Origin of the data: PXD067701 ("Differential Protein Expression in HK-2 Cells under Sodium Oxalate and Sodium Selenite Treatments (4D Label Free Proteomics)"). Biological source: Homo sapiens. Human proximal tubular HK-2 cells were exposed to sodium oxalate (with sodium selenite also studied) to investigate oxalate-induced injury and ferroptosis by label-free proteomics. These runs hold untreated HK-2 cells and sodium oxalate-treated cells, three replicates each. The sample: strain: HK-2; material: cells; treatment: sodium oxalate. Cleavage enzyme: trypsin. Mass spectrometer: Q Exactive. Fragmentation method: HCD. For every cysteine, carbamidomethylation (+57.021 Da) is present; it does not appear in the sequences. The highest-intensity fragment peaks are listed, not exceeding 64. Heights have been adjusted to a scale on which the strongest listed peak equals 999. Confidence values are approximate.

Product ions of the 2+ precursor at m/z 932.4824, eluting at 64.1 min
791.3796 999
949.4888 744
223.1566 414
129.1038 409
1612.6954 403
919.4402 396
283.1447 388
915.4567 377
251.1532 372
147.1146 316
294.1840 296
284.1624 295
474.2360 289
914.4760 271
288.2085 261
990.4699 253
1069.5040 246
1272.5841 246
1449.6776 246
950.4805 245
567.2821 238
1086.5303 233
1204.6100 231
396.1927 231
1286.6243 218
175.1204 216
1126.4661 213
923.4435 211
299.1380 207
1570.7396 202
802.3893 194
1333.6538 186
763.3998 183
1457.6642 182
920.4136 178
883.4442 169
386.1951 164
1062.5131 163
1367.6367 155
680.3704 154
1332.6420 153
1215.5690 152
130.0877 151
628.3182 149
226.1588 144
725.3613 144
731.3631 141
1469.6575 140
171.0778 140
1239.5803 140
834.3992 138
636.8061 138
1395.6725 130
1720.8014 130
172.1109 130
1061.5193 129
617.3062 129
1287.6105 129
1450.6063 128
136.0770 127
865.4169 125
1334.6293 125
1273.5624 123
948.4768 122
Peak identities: 130.09 [y1-17]; 136.08 [immonium Y]; 147.11 [y1]; 284.16 [b3-18]; 294.18 [y2]; 680.37 [y5]; 915.46 [b8]; 949.49 [y8]; 1069.50 [y9-17]; 1086.53 [y9]; 1215.57 [y10]; 1286.62 [y11]; 1449.68 [y12]; 1457.66 [b13]; 1570.74 [b14]
Rank 1: LTSLYAEHPGDCLIFK [99%]
Molecular formula: C85H130N20O25S
Calculated monoisotopic mass: 1862.9237 Da
Backbone bonds with an ion: 9 of 15
Source protein: Mitotic spindle assembly checkpoint protein MAD1 (MAD1L1, Q9Y6D9)
Residues: 651-666
Organism: Homo sapiens
Stretches of unproven order: L1-L4, P9-D11, C12-L13